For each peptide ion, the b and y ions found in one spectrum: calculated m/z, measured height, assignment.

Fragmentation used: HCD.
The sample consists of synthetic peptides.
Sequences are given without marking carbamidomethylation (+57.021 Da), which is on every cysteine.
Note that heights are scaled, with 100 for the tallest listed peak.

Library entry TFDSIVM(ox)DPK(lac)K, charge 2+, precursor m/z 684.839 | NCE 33
- 147.113;35 <y1>
- 249.123;33 <b2>
- 347.229;10 <y2>
- 364.150;22 <b3>
- 444.282;100 <y3>
- 451.182;12 <b4>
- 559.309;17 <y4>
- 663.335;9 <b6>
- 706.344;29 <y5>
- 805.412;55 <y6>
- 918.496;11 <y7>
- 1005.529;33 <y8>
- 1120.555;40 <y9>

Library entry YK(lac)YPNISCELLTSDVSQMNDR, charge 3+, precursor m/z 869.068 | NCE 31
- 175.119;50 <y1>
- 290.146;30 <y2>
- 364.187;77 <b2>
- 369.676;2 <b5²⁺>
- 404.189;27 <y3>
- 426.219;60 <b6²⁺>
- 469.735;22 <b7²⁺>
- 482.711;3 <y8²⁺>
- 527.250;55 <b3>
- 535.229;42 <y4>
- 549.750;1 <b8²⁺>
- 663.288;16 <y5>
- 670.813;1 <b10²⁺>
- 738.346;30 <b5>
- 750.320;100 <y6>
- 777.879;1 <b12²⁺>
- 849.388;51 <y7>
- 877.888;51 <y15²⁺>
- 878.909;6 <b14²⁺>
- 938.462;22 <b7>
- 964.415;26 <y8>
- 991.451;5 <y17²⁺>
- 1035.988;5 <b17²⁺>
- 1039.978;2 <y18²⁺>
- 1051.447;70 <y9>
- 1152.495;66 <y10>
- 1265.579;47 <y11>
- 1340.619;1 <b10>
- 1554.751;2 <b12>

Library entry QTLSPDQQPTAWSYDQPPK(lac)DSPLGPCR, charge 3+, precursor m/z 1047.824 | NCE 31
- 175.119;39 <y1>
- 230.114;42 <b2>
- 343.198;16 <b3>
- 430.230;67 <b4>
- 489.224;59 <y4>
- 642.309;22 <b6>
- 769.867;1 <y13²⁺>
- 770.368;43 <b7>
- 786.393;3 <y7>
- 894.915;2 <y15²⁺>
- 898.427;100 <b8>
- 995.479;2 <b9>
- 1096.527;10 <b10>
- 1167.564;43 <b11>
- 1178.540;16 <b20²⁺>
- 1295.641;3 <y11>
- 1353.643;34 <b12>
- 1400.138;3 <y24²⁺>
- 1440.675;1 <b13>
- 1701.790;1 <y14>
- 1788.822;2 <y15>
- 1846.824;11 <b16>

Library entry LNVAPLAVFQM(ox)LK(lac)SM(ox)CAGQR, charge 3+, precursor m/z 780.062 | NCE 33
- 175.119;35 <y1>
- 228.134;100 <b2>
- 327.203;42 <b3>
- 360.199;13 <y3>
- 398.240;12 <b4>

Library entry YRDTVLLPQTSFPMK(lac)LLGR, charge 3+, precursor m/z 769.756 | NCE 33
- 175.119;6 <y1>
- 232.140;8 <y2>
- 320.172;1 <b2>
- 345.224;6 <y3>
- 395.236;1 <y6²⁺>
- 443.763;21 <y7²⁺>
- 458.309;8 <y4>
- 479.771;1 <b8²⁺>
- 517.297;5 <y8²⁺>
- 536.246;2 <b4>
- 594.325;1 <b10²⁺>
- 635.315;10 <b5>
- 658.425;10 <y5>
- 723.892;3 <y12²⁺>
- 748.399;37 <b6>
- 789.465;9 <y6>
- 861.483;92 <b7>
- 886.511;100 <y15²⁺>
- 886.518;100 <y7>
- 1033.586;20 <y8>
- 1086.594;8 <b9>
- 1120.618;22 <y9>
- 1221.666;25 <y10>
- 1274.674;4 <b11>
- 1349.725;6 <y11>
- 1421.742;4 <b12>
- 1446.777;10 <y12>

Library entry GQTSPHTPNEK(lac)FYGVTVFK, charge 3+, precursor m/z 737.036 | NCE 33
- 147.113;40 <y1>
- 186.087;83 <b2>
- 197.128;100 <y3²⁺>
- 287.135;34 <b3>
- 294.181;56 <y2>
- 374.167;8 <b4>
- 393.250;22 <y3>
- 494.297;39 <y4>
- 593.366;8 <y5>
- 608.279;17 <b6>
- 650.387;72 <y6>
- 709.326;22 <b7>
- 801.414;14 <y13²⁺>
- 813.451;79 <y7>
- 869.944;15 <y14²⁺>
- 918.470;6 <y15²⁺>
- 920.422;12 <b9>
- 960.519;65 <y8>
- 1012.510;7 <y17²⁺>
- 1049.465;28 <b10>
- 1160.635;17 <y9>
- 1249.581;14 <b11>
- 1500.773;36 <y12>
- 1601.821;7 <y13>

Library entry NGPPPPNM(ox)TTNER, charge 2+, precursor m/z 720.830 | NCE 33
- 172.072;10 <b2>
- 175.119;10 <y1>
- 269.124;71 <b3>
- 366.177;14 <b4>
- 418.204;4 <y3>
- 489.719;8 <y8²⁺>
- 519.252;5 <y4>
- 538.245;67 <y9²⁺>
- 586.772;63 <y10²⁺>
- 620.300;6 <y5>
- 635.298;90 <y11²⁺>
- 767.335;3 <y6>
- 978.431;30 <y8>
- 1075.484;100 <y9>
- 1172.536;86 <y10>

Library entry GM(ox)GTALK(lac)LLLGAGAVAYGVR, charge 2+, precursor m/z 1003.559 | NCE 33
- 175.119;15 <y1>
- 205.064;4 <b2>
- 262.086;3 <b3>
- 331.209;6 <y3>
- 434.170;5 <b5>
- 494.272;7 <y4>
- 547.254;5 <b6>
- 565.309;11 <y5>
- 664.378;7 <y6>
- 735.415;4 <y7>
- 747.371;6 <b7>
- 792.436;26 <y8>
- 860.455;5 <b8>
- 863.473;16 <y9>
- 920.495;100 <y10>
- 973.539;3 <b9>
- 1033.579;61 <y11>
- 1146.663;65 <y12>
- 1259.747;61 <y13>
- 1459.863;32 <y14>
- 1572.947;13 <y15>
- 1643.984;5 <y16>

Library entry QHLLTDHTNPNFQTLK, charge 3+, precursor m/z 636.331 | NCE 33
- 147.113;100 <y1>
- 260.197;51 <y2>
- 266.125;30 <b2>
- 361.245;11 <y3>
- 489.303;14 <y4>
- 847.467;79 <y7>
- 961.510;31 <y8>

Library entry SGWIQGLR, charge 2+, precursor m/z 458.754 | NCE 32
- 145.061;11 <b2>
- 175.119;18 <y1>
- 237.145;1 <y4²⁺>
- 288.203;5 <y2>
- 293.687;2 <y5²⁺>
- 331.140;46 <b3>
- 345.224;37 <y3>
- 386.727;3 <y6²⁺>
- 415.238;1 <y7²⁺>
- 444.224;4 <b4>
- 473.283;85 <y4>
- 572.283;1 <b5>
- 586.367;100 <y5>
- 629.304;1 <b6>
- 742.388;1 <b7>
- 772.446;13 <y6>
- 829.468;5 <y7>